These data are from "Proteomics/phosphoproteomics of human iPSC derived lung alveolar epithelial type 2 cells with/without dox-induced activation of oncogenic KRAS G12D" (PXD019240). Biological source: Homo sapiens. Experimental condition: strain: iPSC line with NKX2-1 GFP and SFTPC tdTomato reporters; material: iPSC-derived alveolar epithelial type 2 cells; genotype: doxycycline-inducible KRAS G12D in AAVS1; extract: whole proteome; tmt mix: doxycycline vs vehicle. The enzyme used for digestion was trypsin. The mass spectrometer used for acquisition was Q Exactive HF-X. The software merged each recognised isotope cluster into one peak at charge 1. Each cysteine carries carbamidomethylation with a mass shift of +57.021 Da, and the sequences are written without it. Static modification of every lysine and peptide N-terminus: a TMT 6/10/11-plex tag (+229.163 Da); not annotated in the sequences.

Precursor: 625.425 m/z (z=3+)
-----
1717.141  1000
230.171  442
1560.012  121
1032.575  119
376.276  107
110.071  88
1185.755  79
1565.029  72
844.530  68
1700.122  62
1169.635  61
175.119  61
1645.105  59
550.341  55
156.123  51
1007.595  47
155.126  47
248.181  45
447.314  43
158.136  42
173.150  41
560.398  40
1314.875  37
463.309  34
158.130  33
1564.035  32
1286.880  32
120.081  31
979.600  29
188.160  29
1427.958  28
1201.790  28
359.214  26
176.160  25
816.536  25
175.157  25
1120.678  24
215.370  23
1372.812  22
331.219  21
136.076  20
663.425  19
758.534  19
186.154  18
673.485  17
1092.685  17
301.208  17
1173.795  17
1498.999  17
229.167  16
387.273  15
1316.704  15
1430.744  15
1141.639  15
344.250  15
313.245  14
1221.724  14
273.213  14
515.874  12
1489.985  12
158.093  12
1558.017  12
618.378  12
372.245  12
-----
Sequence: EQKKILAK (90%)
Formula: C75[13C]16H160N16[15N]4O20; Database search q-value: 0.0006; From protein: Nicotinamide phosphoribosyltransferase (NAMPT, P43490); Protein's organism: Homo sapiens; Precursor neutral mass: 1873.253 Da
Peaks accounted for: {"230.171": "whole tag", "376.276": "y1+", "844.530": "b3+", "447.314": "y2+", "560.398": "y3+", "1314.875": "b5+", "1286.880": "a5+", "1427.958": "b6+", "1201.790": "b4+", "359.214": "b1+", "816.536": "a3+", "331.219": "a1+", "758.534": "y7++", "673.485": "y4+", "1173.795": "a4+", "1498.999": "b7+", "344.250": "y5+++", "515.874": "y5++"}